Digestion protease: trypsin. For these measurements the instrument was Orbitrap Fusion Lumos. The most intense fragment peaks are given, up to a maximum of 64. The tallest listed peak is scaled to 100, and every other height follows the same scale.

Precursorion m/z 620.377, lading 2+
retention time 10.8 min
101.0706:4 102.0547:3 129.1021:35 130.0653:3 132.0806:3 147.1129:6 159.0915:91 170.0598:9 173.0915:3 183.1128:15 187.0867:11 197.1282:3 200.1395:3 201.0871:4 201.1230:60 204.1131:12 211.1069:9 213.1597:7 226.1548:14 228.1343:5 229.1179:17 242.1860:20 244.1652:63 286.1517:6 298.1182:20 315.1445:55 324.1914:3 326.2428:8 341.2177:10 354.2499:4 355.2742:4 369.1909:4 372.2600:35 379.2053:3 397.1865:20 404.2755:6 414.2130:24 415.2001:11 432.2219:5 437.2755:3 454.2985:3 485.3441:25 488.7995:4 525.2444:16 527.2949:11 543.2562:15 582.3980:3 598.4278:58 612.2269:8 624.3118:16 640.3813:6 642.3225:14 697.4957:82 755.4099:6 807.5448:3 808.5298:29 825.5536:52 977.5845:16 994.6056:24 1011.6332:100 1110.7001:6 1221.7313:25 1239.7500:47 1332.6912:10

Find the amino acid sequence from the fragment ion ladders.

The precursor has m/z 620.377 and charge 2+, which gives a neutral mass of 1238.739 Da.

Beginning at water plus a proton (19.018), read the y ions from the C-terminus:
y1 147.1129: +128.0951 = K
y2 244.1652: +97.0523 = P
y3 372.2600: +128.0948 = K
y4 485.3441: +113.0841 = L/I
y5 598.4278: +113.0837 = L/I
y6 697.4957: +99.0679 = V
y7 825.5536: +128.0579 = Q
y8 1011.6332: +186.0796 = W
y9 1110.7001: +99.0669 = V
End of the y ladder to MH+: 129.05 = E

The b ions, taken from the N-terminus, build up from a proton (1.007):
b2 229.1179: +228.1106 = a gap that may be D + L/I, or E + V, or M + P (this step gives no order)
b3 415.2001: +186.0822 = W
b4 543.2562: +128.0561 = Q
b5 642.3225: +99.0663 = V
b6 755.4099: +113.0874 = L/I

The peptide in the match is EVWQVILKPK, at 1238.739 Da by calculation. The steps do not tell L from I, so the letters chosen there are not shown by the ladders.

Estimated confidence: 99%
Labelled peaks:
101.0706 Q immonium
102.0547 a1
129.1021 y1-18
147.1129 y1
159.0915 W immonium
200.1395 QV-28 internal
201.1230 a2
211.1069 b2-18
213.1597 VI internal
226.1548 y2-18
228.1343 QV internal
229.1179 b2
242.1860 LK internal
244.1652 y2
315.1445 WQ internal
326.2428 VIL internal
341.2177 QVI internal
354.2499 y3-18
372.2600 y3
397.1865 b3-18
414.2130 VWQ internal
415.2001 b3
454.2985 QVIL internal
485.3441 y4
525.2444 b4-18
527.2949 WQVI internal
543.2562 b4
598.4278 y5
624.3118 b5-18
642.3225 b5
697.4957 y6
755.4099 b6
808.5298 y7-17
825.5536 y7
994.6056 y8-17
1011.6332 y8
1110.7001 y9
1239.7500 p